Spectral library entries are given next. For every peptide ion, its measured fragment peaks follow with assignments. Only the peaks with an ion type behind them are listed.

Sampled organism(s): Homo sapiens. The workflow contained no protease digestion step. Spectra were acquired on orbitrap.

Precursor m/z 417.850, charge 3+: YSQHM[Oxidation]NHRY
101.071 = 30 immonium Q
110.072 = 185 immonium H
136.076 = 1000 immonium Y
182.082 = 21 y1
216.099 = 31 internal-SQ
223.108 = 64 a2
251.104 = 17 b2
335.148 = 24 internal-SQH-H2O
338.183 = 38 y2
353.159 = 35 internal-SQH
475.245 = 36 y3
492.717 = 15 y7-NH3^2
589.288 = 63 y4
672.323 = 105 y5-CH4SO
736.315 = 43 y5
809.382 = 152 y6-CH4SO
873.380 = 108 y6
1024.472 = 119 y8-CH4SO
1088.469 = 61 y8
1251.539 = 115 precursor
Certainty: 99%

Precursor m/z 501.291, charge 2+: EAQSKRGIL
84.045 = 118 immonium E-H2O
84.082 = 90 immonium K-NH3
86.097 = 286 immonium L/I
101.071 = 260 immonium Q
102.056 = 72 a1
132.102 = 95 y1
173.092 = 225 a2
183.076 = 152 b2-H2O
201.087 = 34 b2
311.136 = 95 b3-H2O
337.221 = 26 y6^2
401.252 = 35 y7^2
426.737 = 32 b8-H2O^2
458.307 = 79 y4
586.405 = 90 y5
673.435 = 524 y6
801.493 = 278 y7
842.485 = 147 a8
870.477 = 272 b8
1001.566 = 1000 precursor
Certainty: 99%

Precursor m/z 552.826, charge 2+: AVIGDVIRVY
86.097 = 927 immonium L/I
136.076 = 100 immonium Y
143.118 = 610 a2
171.113 = 428 b2
182.082 = 77 y1
272.126 = 23 internal-GDV
284.198 = 20 b3
286.140 = 64 internal-IGD
369.263 = 10 internal-VIR
385.212 = 31 internal-VIGD
437.252 = 64 y3
550.336 = 184 y4
649.404 = 283 y5
764.432 = 225 y6
821.456 = 1000 y7
824.503 = 16 b8
934.538 = 521 y8
Certainty: 99%

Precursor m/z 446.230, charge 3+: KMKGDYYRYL
104.053 = 90 immonium M
132.102 = 100 y1
136.076 = 1000 immonium Y
243.116 = 53 b2-NH3
260.144 = 93 b2
295.165 = 58 y2
301.151 = 35 internal-KGD
320.172 = 57 internal-YR
428.232 = 35 b4-NH3
432.193 = 113 internal-MKGD
434.240 = 32 y3-NH3
451.267 = 352 y3
483.238 = 65 internal-YYR
543.262 = 178 b5-NH3
560.290 = 21 b5
614.330 = 791 y4
777.393 = 414 y5
892.427 = 85 y6
949.439 = 641 y7
1025.488 = 36 b8-NH3
1060.506 = 32 y8-NH3
1077.544 = 146 y8
1208.571 = 108 y9
1336.668 = 470 precursor
Certainty: 99%

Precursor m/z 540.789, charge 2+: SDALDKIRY
84.081 = 94 immonium K-NH3
86.097 = 562 immonium L/I
136.075 = 479 immonium Y
157.133 = 124 internal-AL-CO
175.071 = 71 a2
182.081 = 398 y1
185.128 = 41 internal-AL
201.122 = 40 internal-LD-CO
203.066 = 349 b2
229.120 = 45 internal-LD
274.103 = 456 b3
338.183 = 87 y2
450.248 = 45 b8^2
451.266 = 124 y3
579.361 = 388 y4
677.362 = 49 y5-NH3
694.388 = 889 y5
807.467 = 411 y6
878.506 = 820 y7
993.534 = 108 y8
1080.567 = 1000 precursor
Certainty: 99%